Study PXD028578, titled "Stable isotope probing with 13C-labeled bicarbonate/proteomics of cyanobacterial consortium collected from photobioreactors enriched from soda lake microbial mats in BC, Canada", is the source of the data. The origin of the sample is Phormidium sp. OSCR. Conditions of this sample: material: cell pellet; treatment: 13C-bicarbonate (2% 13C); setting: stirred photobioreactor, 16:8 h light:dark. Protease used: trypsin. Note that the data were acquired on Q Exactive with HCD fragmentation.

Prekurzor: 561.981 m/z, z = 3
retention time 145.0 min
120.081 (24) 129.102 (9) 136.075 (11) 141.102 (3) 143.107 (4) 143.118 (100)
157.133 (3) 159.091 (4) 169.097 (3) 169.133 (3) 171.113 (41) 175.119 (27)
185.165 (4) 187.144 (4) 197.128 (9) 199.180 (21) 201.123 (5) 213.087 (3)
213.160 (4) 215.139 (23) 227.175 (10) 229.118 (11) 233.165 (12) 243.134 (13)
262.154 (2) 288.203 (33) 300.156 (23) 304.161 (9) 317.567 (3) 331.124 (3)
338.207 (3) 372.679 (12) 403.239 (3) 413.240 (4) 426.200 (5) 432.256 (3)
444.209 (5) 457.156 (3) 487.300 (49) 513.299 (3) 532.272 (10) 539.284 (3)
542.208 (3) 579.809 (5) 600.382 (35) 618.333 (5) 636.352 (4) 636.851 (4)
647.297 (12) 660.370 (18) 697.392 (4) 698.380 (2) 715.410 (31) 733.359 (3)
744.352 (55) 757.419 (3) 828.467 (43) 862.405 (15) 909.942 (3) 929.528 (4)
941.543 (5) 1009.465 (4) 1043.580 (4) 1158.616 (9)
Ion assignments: 175.119 y1 +R, 487.300 y4 +PSK, 600.382 y5 +I, 715.410 y6 +D, 1043.580 y9 +NTI, 1158.616 y10 +D, 579.809 y10^2, 636.352 y11^2 +L, 757.419 y13^2 +EI, 171.113 b2 +GL, 300.156 b3 +E, 413.240 b4 +I, 697.392 y6-H2O, 698.380 y6-NH3, 143.118 a2, 187.144 int. TI-CO, 197.128 int. TI-H2O, 199.180 int. IL-CO, 201.123 int. LD-CO, 215.139 int. TI, 227.175 int. IL, 229.118 int. LD, 243.134 int. LE, 331.124 int. DNT, 444.209 int. LDNT, 636.851 y11^2 M+1
Proposed sequence: GLEILDNTIDIPSKR 0.99
Modifications: none
Explained intensity: 56%
Bond coverage: 9 of 14
Order not fixed by the main ion series: G1-L2, N7-I9, P12-K14